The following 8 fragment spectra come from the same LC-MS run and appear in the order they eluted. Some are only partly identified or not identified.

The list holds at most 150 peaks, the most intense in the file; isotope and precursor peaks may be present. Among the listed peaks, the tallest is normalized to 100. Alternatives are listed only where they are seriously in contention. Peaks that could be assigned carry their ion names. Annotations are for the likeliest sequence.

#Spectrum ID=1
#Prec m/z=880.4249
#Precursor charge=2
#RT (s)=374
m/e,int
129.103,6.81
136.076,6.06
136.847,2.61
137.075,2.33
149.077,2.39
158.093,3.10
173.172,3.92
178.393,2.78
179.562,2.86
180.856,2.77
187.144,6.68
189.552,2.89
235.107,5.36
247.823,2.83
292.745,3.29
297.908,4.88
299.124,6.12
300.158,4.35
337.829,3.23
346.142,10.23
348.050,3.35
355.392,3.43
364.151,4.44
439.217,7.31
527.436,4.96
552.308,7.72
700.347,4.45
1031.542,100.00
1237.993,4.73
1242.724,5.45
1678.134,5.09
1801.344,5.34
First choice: unassigned

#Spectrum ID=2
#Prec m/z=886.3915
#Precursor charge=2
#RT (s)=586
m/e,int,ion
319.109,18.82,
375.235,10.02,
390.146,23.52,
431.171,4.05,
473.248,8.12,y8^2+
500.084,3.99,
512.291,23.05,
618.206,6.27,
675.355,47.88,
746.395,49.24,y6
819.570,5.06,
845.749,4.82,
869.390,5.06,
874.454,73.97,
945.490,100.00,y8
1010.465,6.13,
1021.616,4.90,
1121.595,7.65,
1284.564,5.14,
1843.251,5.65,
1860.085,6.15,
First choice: AYMDC[Carbamidomethyl]VSQAKNEAER
Estimated confidence: tentative
Alternative assignments: -
Probable second peptide in the scan: M[Oxidation]GNANM[Oxidation]IDSMIHDGLWDAFNDYHMGITADNVAQAYHISR (5+, m/z 886.19): b3 319.11, y3 375.24, b4 390.15, y4 512.29, y5 675.36, y7 874.45

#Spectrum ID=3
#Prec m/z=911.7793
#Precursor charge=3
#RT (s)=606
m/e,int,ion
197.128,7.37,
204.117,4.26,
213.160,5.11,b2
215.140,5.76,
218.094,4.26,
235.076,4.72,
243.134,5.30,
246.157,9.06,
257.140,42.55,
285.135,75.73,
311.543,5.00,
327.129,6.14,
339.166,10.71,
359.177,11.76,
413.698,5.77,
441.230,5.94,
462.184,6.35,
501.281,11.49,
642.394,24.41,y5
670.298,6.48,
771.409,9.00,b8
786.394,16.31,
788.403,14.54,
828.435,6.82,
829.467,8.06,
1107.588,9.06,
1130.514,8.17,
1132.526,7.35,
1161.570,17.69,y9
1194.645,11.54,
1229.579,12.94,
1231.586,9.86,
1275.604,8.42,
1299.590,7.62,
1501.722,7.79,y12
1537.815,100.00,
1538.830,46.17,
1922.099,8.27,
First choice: IVSADATIWQM[Oxidation]PGWWM[Oxidation]GEPWIVK
Estimated confidence: fairly confident
Alternative assignments: -
Mass error: +1.1 ppm; Backbone bonds with an ion: 5 of 22

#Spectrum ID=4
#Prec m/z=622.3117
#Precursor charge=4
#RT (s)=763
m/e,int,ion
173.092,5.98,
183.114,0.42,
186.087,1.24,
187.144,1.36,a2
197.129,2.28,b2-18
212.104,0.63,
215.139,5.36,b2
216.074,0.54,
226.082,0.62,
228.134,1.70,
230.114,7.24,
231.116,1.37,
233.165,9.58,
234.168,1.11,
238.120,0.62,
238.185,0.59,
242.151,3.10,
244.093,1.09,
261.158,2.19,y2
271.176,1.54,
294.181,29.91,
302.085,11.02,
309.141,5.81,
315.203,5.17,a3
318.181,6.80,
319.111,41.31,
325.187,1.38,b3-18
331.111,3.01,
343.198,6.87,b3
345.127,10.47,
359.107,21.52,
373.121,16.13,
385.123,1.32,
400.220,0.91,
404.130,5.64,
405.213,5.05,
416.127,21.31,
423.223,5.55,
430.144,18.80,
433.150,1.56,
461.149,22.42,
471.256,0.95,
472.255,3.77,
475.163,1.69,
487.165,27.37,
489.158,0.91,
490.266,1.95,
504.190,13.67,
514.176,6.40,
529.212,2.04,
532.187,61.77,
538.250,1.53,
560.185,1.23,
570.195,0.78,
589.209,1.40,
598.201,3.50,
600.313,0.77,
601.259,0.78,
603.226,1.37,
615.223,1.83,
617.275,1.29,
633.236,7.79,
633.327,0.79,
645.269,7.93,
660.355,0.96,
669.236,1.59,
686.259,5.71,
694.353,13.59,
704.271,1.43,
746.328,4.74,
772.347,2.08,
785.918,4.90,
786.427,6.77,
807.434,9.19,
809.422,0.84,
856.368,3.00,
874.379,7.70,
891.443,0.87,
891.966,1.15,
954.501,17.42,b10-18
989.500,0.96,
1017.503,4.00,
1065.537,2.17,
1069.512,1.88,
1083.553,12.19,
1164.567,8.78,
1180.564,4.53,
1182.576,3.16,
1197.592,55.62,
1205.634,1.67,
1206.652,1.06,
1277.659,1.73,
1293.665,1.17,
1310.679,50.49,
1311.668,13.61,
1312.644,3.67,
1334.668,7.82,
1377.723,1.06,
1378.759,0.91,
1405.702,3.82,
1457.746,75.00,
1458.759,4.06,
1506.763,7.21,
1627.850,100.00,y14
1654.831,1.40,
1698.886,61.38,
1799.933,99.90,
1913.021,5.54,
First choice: TIQSGDTVGIFQIESGM[Oxidation]FQGLNK
Estimated confidence: tentative
Alternative assignments: -

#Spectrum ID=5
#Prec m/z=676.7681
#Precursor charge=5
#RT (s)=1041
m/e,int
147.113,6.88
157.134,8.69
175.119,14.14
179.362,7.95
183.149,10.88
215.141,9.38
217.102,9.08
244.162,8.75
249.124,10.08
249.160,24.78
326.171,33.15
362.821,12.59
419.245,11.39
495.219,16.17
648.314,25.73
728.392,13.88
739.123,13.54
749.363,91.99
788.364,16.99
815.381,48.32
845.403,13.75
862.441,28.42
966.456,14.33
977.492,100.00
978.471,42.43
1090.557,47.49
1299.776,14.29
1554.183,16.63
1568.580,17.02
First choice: no confident match

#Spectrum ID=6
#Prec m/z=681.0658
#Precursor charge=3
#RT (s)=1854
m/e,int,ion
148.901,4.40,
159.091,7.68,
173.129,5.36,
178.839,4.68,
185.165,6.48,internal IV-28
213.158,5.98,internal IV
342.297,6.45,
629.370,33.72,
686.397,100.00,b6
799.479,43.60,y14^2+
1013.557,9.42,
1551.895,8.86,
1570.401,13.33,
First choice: ITTKNQELADKIIVLVDK
Estimated confidence: tentative
Alternative assignments: -

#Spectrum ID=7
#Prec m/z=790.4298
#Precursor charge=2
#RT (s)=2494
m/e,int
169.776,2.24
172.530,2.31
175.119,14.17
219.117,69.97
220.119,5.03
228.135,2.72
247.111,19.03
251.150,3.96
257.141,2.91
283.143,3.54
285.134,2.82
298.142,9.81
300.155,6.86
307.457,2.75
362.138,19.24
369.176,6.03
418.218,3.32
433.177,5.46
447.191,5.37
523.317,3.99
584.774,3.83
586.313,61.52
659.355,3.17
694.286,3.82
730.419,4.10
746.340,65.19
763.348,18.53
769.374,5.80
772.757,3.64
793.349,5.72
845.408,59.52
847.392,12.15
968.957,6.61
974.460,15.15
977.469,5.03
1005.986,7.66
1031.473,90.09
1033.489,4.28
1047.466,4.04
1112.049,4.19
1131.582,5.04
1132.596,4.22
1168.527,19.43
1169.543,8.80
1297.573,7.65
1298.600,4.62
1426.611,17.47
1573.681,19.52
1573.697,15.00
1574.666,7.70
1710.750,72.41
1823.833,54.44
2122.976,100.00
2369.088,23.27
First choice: no confident match

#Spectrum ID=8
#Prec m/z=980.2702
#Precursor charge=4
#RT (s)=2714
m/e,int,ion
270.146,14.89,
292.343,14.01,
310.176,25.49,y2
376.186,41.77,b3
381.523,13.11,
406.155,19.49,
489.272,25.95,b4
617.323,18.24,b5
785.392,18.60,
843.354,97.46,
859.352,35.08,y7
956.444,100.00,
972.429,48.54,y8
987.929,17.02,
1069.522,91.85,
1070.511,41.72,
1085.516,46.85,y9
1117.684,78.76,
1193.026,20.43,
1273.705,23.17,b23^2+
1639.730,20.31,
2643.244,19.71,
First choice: LDFLQSATGLILALFMIAHMFLVSSILISDEAM[Oxidation]YK
Estimated confidence: doubtful
Alternative assignments: LDFLQSATGLILALFM[Oxidation]IAHMFLVSSILISDEAMYK - doubtful; LDFLQSATGLILALFMIAHM[Oxidation]FLVSSILISDEAMYK - doubtful
Positional isomers that this scan does not fully resolve.

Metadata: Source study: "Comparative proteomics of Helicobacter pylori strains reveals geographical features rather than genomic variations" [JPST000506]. Sample conditions: organism: Helicobacter pylori. Protein digestion was performed with trypsin.